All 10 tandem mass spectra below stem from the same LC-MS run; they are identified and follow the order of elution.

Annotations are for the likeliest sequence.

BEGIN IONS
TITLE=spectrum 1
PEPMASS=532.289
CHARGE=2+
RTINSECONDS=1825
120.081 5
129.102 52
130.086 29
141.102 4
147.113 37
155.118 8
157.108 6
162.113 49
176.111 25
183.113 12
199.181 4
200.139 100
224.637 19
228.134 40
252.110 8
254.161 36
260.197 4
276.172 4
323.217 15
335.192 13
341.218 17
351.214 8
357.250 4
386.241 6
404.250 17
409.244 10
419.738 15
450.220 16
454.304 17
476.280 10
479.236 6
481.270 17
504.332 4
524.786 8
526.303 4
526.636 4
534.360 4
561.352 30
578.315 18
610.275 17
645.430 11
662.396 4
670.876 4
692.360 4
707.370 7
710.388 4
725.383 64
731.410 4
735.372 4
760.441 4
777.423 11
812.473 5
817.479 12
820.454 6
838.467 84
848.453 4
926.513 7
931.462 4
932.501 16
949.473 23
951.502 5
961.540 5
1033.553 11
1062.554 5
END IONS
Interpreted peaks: y1 +K at 147.113, y2 +L at 260.197, y3 +P at 357.250, y4 +P at 454.304, y7 +LNM at 812.473, y8 +N at 926.513, b2 +HN at 252.110, b4 +LN at 479.236, b5 +M at 610.275, y1-18 at 129.102, y1-17 at 130.086
Ranked matches:
1. HNLNMPPLK, 0.90
Looks chimeric with: RPPPLTDGDIKGSLK, charge 3, m/z 531.97; its peaks: b2 at 254.161, b3 at 351.214, y4 at 404.250, b5 at 561.352, y6 at 645.430, b6 at 662.396, b7 at 777.423, y8 at 817.479, y9 at 932.501, b9 at 949.473, y10 at 1033.553, b10 at 1062.554

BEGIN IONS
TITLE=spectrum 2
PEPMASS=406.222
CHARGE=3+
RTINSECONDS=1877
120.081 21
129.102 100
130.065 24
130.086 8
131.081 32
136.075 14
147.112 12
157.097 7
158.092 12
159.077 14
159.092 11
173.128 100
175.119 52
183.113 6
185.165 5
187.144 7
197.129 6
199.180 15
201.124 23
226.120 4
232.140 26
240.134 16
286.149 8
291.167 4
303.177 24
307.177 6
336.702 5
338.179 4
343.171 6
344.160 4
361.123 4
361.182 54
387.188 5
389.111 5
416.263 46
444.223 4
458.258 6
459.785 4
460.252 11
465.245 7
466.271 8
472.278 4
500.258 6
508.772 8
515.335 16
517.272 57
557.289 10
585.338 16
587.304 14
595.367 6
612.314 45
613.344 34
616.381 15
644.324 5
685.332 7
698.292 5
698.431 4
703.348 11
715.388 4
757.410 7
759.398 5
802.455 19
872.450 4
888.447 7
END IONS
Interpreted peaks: y1 +R at 175.119, y2 +G at 232.140, y3 +E at 361.182, y4 +V at 460.252, y5 +G at 517.272, y7 +EL at 759.398, y8 +E at 888.447, y9^2+ +K at 508.772, b2 +TV at 201.124, b4 +KE at 458.258, b5 +E at 587.304, b7 +LG at 757.410, y1-17 at 158.092, y3-18 at 343.171, y3-17 at 344.160, y9-17^2+ at 500.258, b2-18 at 183.113, a2 at 173.128, int KEE at 387.188
Ranked matches:
1. TVKEELGVEGR, 0.99

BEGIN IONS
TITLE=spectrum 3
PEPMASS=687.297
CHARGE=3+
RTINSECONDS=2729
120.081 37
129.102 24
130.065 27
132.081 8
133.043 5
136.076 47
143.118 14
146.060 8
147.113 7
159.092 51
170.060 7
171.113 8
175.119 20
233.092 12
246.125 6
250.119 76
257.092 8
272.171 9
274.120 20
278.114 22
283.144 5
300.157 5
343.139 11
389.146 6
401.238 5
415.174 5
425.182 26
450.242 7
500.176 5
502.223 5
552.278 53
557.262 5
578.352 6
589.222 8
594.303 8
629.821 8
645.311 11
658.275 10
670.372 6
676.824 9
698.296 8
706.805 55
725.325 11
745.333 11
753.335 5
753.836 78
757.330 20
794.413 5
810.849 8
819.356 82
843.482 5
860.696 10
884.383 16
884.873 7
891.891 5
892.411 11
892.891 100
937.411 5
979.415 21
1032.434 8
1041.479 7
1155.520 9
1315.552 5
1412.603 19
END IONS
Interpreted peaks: y1 +R at 175.119, y3 +QF at 450.242, y6 +TDK at 794.413, y8 +SC[Carbamidomethyl] at 1041.479, y9 +N at 1155.520, y10 +C[Carbamidomethyl] at 1315.552, y10^2+ at 658.275, y11 +P at 1412.603, y11^2+ at 706.805, y12^2+ +T at 757.330, y15^2+ +SSW at 937.411, b2 +WS at 274.120, b6 at 745.333, y11-17^2+ at 698.296, y14-18^2+ at 884.873, b3-18 at 343.139, a2 at 246.125, imm(F) at 120.081, imm(C(cam)) at 133.043, imm(W) at 159.092
Ranked matches:
1. WSSWTPC[Carbamidomethyl]NSC[Carbamidomethyl]TDKQFR, 0.99

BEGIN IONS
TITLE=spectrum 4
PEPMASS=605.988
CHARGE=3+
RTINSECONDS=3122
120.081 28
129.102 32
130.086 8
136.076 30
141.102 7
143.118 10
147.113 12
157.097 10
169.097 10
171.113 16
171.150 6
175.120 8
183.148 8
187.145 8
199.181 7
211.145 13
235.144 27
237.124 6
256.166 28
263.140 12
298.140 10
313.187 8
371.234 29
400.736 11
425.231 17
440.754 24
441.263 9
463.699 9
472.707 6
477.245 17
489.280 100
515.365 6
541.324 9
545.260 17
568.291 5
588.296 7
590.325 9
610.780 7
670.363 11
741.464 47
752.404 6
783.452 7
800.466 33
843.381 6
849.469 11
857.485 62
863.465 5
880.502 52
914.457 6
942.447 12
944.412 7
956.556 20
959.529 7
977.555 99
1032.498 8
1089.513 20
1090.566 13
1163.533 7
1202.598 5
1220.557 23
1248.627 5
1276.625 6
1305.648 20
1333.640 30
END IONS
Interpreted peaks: y1 +R at 175.120, y4 +VLK at 515.365, y6 +PE at 741.464, y6^2+ at 371.234, b2 +LP at 211.145, b9-18 at 944.412, a2 at 183.148
Ranked matches:
1. LPGSEEM[Oxidation]TTLPEVLKR, 0.90
Looks chimeric with: GVVVGPILSQSR, charge 2, m/z 606.36; its peaks: b2 at 157.097, b3 at 256.166, y4 at 477.245, y5 at 590.325, y7 at 800.466, y8 at 857.485, y9 at 956.556

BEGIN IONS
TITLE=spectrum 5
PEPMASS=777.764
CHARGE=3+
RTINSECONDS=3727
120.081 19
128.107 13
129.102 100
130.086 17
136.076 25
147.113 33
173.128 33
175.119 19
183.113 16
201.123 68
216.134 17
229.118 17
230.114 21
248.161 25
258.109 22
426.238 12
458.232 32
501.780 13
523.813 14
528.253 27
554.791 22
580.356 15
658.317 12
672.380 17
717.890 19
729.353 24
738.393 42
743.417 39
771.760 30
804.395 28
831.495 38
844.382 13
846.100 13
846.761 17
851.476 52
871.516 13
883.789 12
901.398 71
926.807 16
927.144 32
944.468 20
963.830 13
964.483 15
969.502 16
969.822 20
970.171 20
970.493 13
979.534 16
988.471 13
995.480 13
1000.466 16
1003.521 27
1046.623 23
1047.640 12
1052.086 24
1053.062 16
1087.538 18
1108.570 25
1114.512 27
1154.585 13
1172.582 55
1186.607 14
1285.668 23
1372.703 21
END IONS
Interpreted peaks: y1 +K at 147.113, y2 +T at 248.161, y7 at 831.495, y9 +SK at 1046.623, y9^2+ at 523.813, y10^2+ +I at 580.356, y18^2+ at 1052.086, b2 +EV at 229.118, b8 at 944.468, b10 +LD at 1172.582, b11 +I at 1285.668, b12 +S at 1372.703, y1-18 at 129.102, y1-17 at 130.086, a2 at 201.123, parent-18^3+ at 771.760
Ranked matches:
1. EVTSLREELDISKTQLQLTK, 0.90

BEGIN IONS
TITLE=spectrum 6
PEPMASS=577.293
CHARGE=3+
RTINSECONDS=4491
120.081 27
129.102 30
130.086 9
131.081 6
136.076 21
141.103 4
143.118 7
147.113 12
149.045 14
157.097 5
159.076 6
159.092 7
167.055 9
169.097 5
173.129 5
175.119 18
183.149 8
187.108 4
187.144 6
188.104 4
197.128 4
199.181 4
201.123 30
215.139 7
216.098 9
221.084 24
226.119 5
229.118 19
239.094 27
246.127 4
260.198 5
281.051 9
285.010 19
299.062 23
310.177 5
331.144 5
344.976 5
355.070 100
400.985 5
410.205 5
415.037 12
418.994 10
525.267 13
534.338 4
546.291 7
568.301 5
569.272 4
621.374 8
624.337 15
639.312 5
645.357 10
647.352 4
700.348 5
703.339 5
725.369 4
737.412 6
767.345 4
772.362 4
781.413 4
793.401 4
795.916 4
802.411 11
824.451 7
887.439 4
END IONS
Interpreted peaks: y1 +K at 147.113, y2 +Y at 310.177, y4 +SQ at 525.267, y5 +V at 624.337, y6 +L at 737.412, y7 +S at 824.451, b2 +NT at 216.098, y1-18 at 129.102, y1-17 at 130.086, a2 at 188.104, imm(Y) at 136.076
Ranked matches:
1. NTIM[Oxidation]EVTTSLVSQYK, 0.90

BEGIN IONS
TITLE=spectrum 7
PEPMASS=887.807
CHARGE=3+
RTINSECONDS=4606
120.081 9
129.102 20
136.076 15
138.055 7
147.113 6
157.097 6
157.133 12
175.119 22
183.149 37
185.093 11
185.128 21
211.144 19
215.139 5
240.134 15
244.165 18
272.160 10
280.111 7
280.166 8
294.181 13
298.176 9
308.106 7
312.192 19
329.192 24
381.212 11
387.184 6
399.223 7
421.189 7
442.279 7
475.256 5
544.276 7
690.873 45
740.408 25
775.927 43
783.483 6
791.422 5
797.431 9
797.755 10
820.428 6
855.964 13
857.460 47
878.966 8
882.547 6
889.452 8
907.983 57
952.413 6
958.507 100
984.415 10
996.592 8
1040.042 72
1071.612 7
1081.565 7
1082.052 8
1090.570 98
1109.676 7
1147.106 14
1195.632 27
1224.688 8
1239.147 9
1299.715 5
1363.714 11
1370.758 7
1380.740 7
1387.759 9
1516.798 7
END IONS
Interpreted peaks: y1 +R at 175.119, y12 at 1380.740, y12^2+ at 690.873, y13^2+ +V at 740.408, y14^2+ +A at 775.927, y15^2+ +Y at 857.460, y16^2+ +T at 907.983, y17^2+ +T at 958.507, y18^2+ +Y at 1040.042, y19^2+ +T at 1090.570, y20^2+ +I at 1147.106, y21^2+ +P at 1195.632, y22^2+ +S at 1239.147, b2 +LA at 185.128, b3 +S at 272.160, y12-17 at 1363.714, y19-18^2+ at 1081.565, y19-17^2+ at 1082.052, a2 at 157.133, a3 at 244.165, int SP-28 at 157.097, int PI-28 at 183.149, int SP at 185.093, int PI at 211.144, int IT at 215.139, int SPI-18 at 280.166, int PIT-18 at 294.181, int SPI at 298.176, int PIT at 312.192, int SPIT at 399.223, int PITY at 475.256, imm(Y) at 136.076
Ranked matches:
1. LASPITYTTYAVPAC[Carbamidomethyl]LPTRPLAER, 0.99
Looks chimeric with: EKEYDLNVDILLPGR, charge 2, m/z 887.47; its peaks: y3 at 329.192, b3 at 387.184, y4 at 442.279, y8 at 882.547, y11 at 1224.688, y12 at 1387.759, y13 at 1516.798

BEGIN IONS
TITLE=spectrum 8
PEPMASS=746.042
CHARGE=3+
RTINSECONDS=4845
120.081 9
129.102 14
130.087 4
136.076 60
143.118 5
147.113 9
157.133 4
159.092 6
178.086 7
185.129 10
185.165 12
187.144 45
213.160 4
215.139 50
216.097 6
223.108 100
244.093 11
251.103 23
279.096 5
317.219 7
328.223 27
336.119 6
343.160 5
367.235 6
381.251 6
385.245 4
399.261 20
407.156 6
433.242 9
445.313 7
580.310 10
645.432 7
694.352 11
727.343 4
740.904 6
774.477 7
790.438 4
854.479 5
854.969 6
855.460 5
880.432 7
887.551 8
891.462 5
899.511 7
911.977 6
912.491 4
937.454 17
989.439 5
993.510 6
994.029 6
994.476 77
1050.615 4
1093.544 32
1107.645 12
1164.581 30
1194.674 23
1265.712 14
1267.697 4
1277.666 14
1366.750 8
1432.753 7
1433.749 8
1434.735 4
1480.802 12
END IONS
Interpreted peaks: y1 +K at 147.113, y3 +GL at 317.219, y4 +K at 445.313, y6 +SI at 645.432, y7 +E at 774.477, y8 +L at 887.551, y9 +Y at 1050.615, y10 +G at 1107.645, y11 +S at 1194.674, y12 +A at 1265.712, y13 +T at 1366.750, y14 +N at 1480.802, y14^2+ at 740.904, y15^2+ +V at 790.438, y17^2+ +GA at 854.479, y18^2+ +D at 911.977, y19^2+ +Y at 993.510, b2 +SY at 251.103, y1-18 at 129.102, y1-17 at 130.087, a2 at 223.108, int ASG at 216.097, int DGA at 244.093, int YDG at 336.119, int DGAV at 343.160, int YDGA at 407.156, imm(Y) at 136.076
Ranked matches:
1. SYYDGAVNTASGYLESIKGLK, 0.99
Looks chimeric with: TLLAVGGWNFGTQK, charge 2, m/z 746.40; its peaks: b2 at 215.139, b3 at 328.223, b4 at 399.261, y4 at 433.242, y5 at 580.310, y6 at 694.352, y7 at 880.432, b9 at 912.491, y8 at 937.454, y9 at 994.476, y10 at 1093.544, y11 at 1164.581, y12 at 1277.666

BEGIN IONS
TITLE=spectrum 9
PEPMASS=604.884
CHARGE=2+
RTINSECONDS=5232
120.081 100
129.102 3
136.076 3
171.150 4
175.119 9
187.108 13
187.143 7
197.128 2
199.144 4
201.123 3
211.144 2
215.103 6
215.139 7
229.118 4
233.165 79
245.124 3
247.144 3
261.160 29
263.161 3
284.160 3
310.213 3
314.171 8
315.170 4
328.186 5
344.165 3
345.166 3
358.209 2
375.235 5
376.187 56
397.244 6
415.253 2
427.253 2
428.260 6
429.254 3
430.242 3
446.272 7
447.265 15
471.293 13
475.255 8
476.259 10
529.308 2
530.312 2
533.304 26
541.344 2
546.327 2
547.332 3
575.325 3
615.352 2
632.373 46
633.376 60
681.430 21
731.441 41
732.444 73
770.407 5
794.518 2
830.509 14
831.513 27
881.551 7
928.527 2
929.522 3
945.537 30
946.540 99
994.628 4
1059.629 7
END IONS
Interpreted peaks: y3 +GGK at 261.160, y5 +PL at 471.293, y7 +PL at 681.430, y8 +I at 794.518, y9 +S at 881.551, y10 +I at 994.628, b2 +LT at 215.139, b4 +IS at 415.253, y1-18 at 129.102, y2-17 at 187.108, b2-18 at 197.128, b3-18 at 310.213, b4-18 at 397.244, a2 at 187.143
Ranked matches:
1. LTISIPLPLGGK, 0.90
Looks chimeric with: FLDVVVSALSR, charge 2, m/z 603.35; its peaks: y1 at 175.119, y3 at 375.235, b3 at 376.187, y4 at 446.272, b4 at 475.255, y5 at 533.304, y6 at 632.373, y7 at 731.441, y8 at 830.509, y9 at 945.537

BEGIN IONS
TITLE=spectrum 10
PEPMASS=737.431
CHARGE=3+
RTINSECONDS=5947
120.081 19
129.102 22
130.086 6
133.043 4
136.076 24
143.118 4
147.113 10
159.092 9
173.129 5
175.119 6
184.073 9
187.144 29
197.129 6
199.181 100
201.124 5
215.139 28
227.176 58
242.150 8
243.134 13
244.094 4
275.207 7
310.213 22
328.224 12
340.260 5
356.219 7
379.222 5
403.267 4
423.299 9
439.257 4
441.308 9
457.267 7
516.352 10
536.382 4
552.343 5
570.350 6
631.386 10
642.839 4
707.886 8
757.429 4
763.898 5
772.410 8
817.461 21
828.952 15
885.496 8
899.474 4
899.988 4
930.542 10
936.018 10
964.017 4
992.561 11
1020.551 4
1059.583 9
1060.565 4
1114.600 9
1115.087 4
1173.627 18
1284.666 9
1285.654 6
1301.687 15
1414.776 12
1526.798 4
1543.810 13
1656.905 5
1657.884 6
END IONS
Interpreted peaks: y1 +K at 147.113, y2 +K at 275.207, y3 +Q at 403.267, y4 +L at 516.352, y6 +WD at 817.461, y7 +I at 930.542, y8 +E at 1059.583, y9 +N at 1173.627, y10 +Q at 1301.687, y11 +L at 1414.776, y11^2+ at 707.886, y12 +E at 1543.810, y12^2+ at 772.410, y13 +I at 1656.905, y13^2+ at 828.952, y14^2+ +I at 885.496, y15^2+ +T at 936.018, y16^2+ +L at 992.561, b2 +II at 227.176, b3 +L at 340.260, b4 +T at 441.308, y1-18 at 129.102, y1-17 at 130.086, y10-17 at 1284.666, y10-17^2+ at 642.839, y12-17 at 1526.798, y12-17^2+ at 763.898, b4-18 at 423.299, b5-18 at 536.382, a2 at 199.181, int LT-28 at 187.144, int LT-18 at 197.129, int LT at 215.139, int LQ at 242.150, int IE at 243.134, int NE at 244.094, int ILT-18 at 310.213, int ILT at 328.224, int IIE at 356.219, int TIIE at 457.267, imm(W) at 159.092
Ranked matches:
1. IILTIIELQNEIWDLQKK, 0.99

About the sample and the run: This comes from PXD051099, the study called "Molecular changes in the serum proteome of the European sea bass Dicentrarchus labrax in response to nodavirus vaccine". The sample derives from Dicentrarchus labrax. Recorded for this sample: material: blood serum. Proteolysis: trypsin. Spectra were acquired on Orbitrap Exploris 480.